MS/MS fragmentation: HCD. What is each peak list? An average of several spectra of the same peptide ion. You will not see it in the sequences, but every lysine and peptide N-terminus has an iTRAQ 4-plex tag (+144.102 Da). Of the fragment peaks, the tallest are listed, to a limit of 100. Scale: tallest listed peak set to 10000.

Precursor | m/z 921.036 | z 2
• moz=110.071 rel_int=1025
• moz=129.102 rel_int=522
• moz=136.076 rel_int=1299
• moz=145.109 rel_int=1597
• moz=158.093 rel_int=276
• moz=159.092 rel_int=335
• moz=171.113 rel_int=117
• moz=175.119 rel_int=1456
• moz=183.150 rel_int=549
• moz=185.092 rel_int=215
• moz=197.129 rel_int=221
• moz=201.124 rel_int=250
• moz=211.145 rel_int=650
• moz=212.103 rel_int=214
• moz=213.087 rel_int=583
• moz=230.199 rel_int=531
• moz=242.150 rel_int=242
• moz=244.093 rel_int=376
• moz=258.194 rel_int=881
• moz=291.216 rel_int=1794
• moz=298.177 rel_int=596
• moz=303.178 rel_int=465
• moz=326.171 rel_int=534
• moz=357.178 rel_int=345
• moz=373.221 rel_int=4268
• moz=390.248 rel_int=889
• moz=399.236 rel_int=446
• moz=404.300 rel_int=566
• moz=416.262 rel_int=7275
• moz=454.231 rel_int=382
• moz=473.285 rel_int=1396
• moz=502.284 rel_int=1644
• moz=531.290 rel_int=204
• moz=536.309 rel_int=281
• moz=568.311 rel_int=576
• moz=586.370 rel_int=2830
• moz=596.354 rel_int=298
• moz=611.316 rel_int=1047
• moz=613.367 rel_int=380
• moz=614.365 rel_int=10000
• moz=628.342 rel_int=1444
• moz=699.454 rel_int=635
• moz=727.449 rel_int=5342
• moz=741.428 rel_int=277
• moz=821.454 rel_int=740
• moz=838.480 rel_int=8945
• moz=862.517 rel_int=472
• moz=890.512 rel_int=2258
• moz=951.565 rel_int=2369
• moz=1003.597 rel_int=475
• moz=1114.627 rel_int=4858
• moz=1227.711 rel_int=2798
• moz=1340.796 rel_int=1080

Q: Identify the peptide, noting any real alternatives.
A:
#1 LDQLIYIPLPDLGAR 99%

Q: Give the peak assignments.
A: imm Y = 136.076 | tag ion = 145.109 | y1-17 = 158.093 | int. LG = 171.113 | y1 = 175.119 | int. IP-28 = 183.150 | int. PD-28 = 185.092 | int. IP = 211.145 | int. PD = 213.087 | a1 = 230.199 | int. QL = 242.150 | int. DQ = 244.093 | b1 = 258.194 | y3 = 303.178 | int. LPD = 326.171 | int. DQL = 357.178 | b2 = 373.221 | y4-17 = 399.236 | y4 = 416.262 | int. PDLGA = 454.231 | a3 = 473.285 | y5 = 531.290 | int. PLPDL = 536.309 | a4 = 586.370 | b4-18 = 596.354 | y6-17 = 611.316 | b4 = 614.365 | y6 = 628.342 | a5 = 699.454 | b5 = 727.449 | y7 = 741.428 | y8-17 = 821.454 | y8 = 838.480 | a6 = 862.517 | b6 = 890.512 | y9 = 951.565 | b7 = 1003.597 | y10 = 1114.627 | y11 = 1227.711 | y12 = 1340.796